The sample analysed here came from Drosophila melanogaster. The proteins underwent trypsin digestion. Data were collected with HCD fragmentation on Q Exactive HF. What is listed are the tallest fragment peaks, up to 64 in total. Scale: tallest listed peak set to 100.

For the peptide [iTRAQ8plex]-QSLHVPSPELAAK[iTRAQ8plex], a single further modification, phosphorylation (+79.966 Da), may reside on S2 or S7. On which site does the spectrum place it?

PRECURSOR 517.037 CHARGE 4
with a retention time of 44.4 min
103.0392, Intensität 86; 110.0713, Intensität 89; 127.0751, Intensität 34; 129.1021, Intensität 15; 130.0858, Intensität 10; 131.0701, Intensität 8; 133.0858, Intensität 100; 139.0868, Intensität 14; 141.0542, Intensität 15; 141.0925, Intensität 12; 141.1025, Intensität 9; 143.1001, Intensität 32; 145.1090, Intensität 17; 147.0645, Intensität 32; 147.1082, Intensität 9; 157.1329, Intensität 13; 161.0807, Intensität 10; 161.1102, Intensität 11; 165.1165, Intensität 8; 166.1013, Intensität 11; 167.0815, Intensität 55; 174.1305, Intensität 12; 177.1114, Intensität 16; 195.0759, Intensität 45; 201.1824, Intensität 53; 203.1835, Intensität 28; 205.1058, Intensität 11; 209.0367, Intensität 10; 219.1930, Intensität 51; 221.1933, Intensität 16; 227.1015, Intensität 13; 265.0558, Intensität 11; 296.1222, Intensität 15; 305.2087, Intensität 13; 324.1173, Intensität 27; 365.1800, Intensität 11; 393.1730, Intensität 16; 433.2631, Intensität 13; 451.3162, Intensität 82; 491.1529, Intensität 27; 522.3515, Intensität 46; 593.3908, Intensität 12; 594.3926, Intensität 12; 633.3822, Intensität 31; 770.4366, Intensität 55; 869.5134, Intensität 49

Assigned site S7: [iTRAQ8plex]-QSLHVPS[Phospho]PELAAK[iTRAQ8plex]. Supporting ion data: b3 at 633.3822, b4 at 770.4366 and b5 at 869.5134. Fit: S7, not S2.

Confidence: 99%
Fragment matches: 110.0713 = Imm-H, 305.2087 = tag ion, 433.2631 = b1, 451.3162 = y1, 491.1529 = internal PS[Phospho]PE, 522.3515 = y2, 593.3908 = y3, 633.3822 = b3, 770.4366 = b4, 869.5134 = b5